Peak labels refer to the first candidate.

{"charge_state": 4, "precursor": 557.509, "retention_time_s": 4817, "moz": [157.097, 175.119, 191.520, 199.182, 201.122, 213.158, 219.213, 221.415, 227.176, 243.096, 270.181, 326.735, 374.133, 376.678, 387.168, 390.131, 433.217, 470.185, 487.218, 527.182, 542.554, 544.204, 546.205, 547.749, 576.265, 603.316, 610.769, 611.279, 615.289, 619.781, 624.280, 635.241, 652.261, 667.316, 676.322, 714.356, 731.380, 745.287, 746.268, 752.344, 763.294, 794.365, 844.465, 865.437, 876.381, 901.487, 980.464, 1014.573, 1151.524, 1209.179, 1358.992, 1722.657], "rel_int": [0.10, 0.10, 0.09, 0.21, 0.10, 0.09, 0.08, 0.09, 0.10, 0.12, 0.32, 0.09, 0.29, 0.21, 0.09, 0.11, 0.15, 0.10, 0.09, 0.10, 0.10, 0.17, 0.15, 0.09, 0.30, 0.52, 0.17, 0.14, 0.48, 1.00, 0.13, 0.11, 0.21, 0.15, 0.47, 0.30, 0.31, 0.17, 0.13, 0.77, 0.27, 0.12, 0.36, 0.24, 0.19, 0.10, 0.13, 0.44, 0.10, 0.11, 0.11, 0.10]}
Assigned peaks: y1 +R (175.119), y4 +SW(+3.99)Y (615.289), y5 +H (752.344), y5(2+) (376.678), y6 +I (865.437), y6(2+) (433.217), y7 +D (980.464), y8(2+) +N (547.749), y9 +G (1151.524), y9(2+) (576.265), y10(2+) +S (619.781), y11(2+) +L (676.322), b6 (635.241), b7 +Q (763.294), b8 +I (876.381), y10-18(2+) (610.769), y10-17(2+) (611.279), y11-18(2+) (667.316), b4-18 (387.168), b7-18 (745.287), b7-17 (746.268), internal IL-28 (199.182), internal LS (201.122), internal IL (227.176), internal SGND (374.133)
Ranked matches:
1. IGM(+15.99)SDDQILSGNDIHSW(+3.99)YR (good)
Modified residues: oxidation on M3 and oxidation to kynurenine on W17; Chemical formula: C94H143N27O34S; Share of listed intensity explained: 57%; Bonds covered: 11 of 18; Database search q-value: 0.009; From protein: Uncharacterized protein (RvY_01002-1, A0A1D1UES0); Location: 42-60; Measured neutral mass: 2226.007 Da

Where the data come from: Organisms in this study: Ramazzottius varieornatus and Hypsibius exemplaris. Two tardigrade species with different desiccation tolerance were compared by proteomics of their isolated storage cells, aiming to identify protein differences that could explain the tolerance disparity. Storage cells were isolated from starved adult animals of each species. Sample conditions: material: storage cells; treatment: starved 48 h. The enzyme used for digestion was trypsin. Spectra were recorded on Orbitrap Exploris 480 using HCD fragmentation.